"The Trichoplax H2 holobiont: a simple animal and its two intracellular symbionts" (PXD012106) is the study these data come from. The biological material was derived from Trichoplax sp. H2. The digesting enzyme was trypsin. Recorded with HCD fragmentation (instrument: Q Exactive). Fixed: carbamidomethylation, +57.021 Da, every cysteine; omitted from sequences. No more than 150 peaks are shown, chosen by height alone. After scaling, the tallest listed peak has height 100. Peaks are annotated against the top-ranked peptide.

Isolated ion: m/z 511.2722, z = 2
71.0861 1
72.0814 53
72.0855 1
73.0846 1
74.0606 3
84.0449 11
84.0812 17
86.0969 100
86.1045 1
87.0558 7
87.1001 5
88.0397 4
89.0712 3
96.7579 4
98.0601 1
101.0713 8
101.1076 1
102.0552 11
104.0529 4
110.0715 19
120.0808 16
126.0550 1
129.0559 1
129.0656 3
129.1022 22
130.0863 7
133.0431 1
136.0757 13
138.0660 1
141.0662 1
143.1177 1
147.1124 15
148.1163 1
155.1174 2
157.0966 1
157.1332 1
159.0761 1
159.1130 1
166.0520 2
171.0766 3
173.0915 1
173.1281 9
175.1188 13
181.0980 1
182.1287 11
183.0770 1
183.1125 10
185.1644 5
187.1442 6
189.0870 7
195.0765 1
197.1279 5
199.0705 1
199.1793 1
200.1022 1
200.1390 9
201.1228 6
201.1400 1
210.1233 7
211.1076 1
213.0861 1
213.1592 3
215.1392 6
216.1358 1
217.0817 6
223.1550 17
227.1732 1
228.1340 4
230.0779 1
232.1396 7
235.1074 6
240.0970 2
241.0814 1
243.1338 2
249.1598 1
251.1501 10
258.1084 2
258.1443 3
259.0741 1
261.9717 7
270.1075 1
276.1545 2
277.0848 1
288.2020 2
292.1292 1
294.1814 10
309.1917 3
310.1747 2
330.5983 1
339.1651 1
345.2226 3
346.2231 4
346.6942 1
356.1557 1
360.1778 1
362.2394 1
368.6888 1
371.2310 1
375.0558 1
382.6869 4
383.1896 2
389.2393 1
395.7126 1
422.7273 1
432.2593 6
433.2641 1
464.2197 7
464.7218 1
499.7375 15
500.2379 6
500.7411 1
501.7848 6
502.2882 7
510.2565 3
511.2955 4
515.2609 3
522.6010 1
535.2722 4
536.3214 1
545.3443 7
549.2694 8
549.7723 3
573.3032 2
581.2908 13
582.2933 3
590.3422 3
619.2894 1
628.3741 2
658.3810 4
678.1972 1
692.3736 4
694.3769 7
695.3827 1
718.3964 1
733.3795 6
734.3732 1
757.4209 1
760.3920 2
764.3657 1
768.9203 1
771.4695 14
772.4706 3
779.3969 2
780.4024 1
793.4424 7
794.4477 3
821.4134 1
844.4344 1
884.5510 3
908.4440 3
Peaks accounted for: y_1 175.1188 | y_2 232.1396 | y_3 345.2226 | y_4 432.2593 | y_5 545.3443 | y_6 692.3736 | y_6²⁺ 346.6942 | y_7 821.4134 | y_8 908.4440 | b_2 201.1228 | y_6-CH4SO 628.3741 | y_7-CH4SO 757.4209 | b_2-H2O 183.1125 | a_2 173.1281 | internal SLG 258.1443 | internal LSLG 371.2310 | E-H2O immonium 84.0449 | L/I immonium 86.0969 | E immonium 102.0552 | M immonium 104.0529 | L/I immonium isotope 87.1001 | y_4 isotope 433.2641
Likeliest peptide: LSEM(+15.99)LSLGR (99%)
Mods: oxidation on M4; Elemental formula: C42H76N12O15S; Precursor mass error: +2.4 ppm; Explained intensity: 28%; Cleavages seen: 8 of 8; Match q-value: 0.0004; Source protein: Angiotensin-converting enzyme (TRIADDRAFT_37492, B3RUA8); Location: 455-463; Precursor neutral mass: 1020.530 Da; Order not fixed by the main ion series: none